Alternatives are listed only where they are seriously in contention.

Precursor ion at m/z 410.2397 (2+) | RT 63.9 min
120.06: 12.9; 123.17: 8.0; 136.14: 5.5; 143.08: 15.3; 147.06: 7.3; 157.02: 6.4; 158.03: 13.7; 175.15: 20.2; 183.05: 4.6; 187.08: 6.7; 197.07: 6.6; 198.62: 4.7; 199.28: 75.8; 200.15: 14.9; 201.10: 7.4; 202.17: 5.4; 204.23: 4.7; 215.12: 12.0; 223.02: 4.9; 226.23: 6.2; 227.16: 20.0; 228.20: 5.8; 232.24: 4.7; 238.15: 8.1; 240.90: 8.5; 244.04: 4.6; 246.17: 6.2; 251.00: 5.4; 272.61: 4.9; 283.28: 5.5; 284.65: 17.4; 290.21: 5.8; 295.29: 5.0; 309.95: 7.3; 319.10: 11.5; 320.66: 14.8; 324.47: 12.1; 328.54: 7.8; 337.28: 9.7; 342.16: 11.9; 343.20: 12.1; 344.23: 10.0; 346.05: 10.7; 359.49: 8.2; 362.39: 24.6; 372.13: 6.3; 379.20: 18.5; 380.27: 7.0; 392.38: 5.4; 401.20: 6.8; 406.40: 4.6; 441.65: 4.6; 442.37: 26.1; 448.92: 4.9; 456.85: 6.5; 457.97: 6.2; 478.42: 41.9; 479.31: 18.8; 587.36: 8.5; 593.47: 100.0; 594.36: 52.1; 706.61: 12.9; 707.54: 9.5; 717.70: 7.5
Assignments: Imm-F 120.06, y1-17 158.03, y1 175.15, a2 199.28, y2-17 215.12, b2 227.16, y2 232.24, b3 342.16, y3 379.20, y4 478.42, y5 593.47, y5 13C 594.36, y6 706.61
Candidates, best first:
1) LLDVFGR: 90%
2) LDLVFGR: 5%
Different peptides fit this precursor.
Modifications: none
Calculated mass: 818.4650 Da
Intensity explained: 48%
Bond coverage: 6 of 6
Precursor neutral mass: 818.465 Da

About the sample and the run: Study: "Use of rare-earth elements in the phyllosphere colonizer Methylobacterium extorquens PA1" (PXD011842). Sample origin: Methylorubrum extorquens PA1. Sample details: strain: PA1; material: bacterial cells. The digesting enzyme was trypsin. The spectra come from Orbitrap Fusion, and fragmentation was by HCD. Expect fragment mass errors of up to 0.5 m/z.